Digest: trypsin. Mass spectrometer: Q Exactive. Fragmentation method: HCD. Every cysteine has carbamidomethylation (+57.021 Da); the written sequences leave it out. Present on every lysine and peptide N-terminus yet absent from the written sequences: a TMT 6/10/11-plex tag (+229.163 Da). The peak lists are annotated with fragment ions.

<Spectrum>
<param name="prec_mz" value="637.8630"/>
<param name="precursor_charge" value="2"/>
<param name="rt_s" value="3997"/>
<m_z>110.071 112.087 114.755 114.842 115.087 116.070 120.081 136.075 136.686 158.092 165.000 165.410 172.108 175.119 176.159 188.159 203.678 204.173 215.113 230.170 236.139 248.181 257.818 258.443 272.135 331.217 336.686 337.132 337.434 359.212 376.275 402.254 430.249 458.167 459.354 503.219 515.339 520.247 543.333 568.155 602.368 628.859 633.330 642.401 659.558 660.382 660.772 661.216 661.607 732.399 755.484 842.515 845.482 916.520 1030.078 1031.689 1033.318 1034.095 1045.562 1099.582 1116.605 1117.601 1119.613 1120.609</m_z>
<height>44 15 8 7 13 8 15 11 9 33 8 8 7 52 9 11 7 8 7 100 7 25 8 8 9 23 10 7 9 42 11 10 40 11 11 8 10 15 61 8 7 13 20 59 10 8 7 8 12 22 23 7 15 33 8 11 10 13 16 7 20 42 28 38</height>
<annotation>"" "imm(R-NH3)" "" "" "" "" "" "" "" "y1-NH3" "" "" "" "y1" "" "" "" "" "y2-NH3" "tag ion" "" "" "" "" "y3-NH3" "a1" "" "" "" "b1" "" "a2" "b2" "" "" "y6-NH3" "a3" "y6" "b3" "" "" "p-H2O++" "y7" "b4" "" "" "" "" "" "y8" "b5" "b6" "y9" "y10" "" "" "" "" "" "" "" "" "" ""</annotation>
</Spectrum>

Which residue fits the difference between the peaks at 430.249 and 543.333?
The separation is 113.084, consistent with leucine or isoleucine (L/I) at residue mass 113.084.

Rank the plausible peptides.
EALVISGSGGR
Match confidence: 90%

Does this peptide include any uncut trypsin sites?
Missed sites: 0.